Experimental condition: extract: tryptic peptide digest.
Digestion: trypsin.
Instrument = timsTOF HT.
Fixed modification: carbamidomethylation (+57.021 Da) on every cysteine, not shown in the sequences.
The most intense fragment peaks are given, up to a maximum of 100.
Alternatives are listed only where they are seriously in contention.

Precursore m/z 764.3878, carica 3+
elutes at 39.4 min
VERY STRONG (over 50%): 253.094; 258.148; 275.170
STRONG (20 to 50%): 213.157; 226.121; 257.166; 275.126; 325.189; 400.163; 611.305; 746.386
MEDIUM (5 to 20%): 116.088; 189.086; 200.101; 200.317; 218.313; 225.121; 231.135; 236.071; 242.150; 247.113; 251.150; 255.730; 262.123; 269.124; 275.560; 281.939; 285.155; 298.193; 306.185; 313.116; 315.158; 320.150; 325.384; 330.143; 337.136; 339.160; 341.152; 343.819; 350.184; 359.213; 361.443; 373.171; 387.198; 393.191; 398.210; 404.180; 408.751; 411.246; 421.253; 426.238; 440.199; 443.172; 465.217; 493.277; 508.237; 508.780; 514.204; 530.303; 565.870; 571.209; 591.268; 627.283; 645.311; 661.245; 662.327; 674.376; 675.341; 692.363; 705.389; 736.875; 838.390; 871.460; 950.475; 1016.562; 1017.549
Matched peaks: 275.17 = y(2) | 493.28 = y(4) | 692.36 = y(6) | 1016.56 = y(9) | 508.78 = y(9)++ | 213.16 = b(2) | 421.25 = b(4) | 705.39 = b(6) | 258.15 = y(2)-NH3 | 675.34 = y(6)-NH3 | 325.19 = internal PQV | 400.16 = internal HDF | 514.20 = internal HDFN
Rank 1: VLAHHFGHDFNPQVQAAFQK [likely, 65%]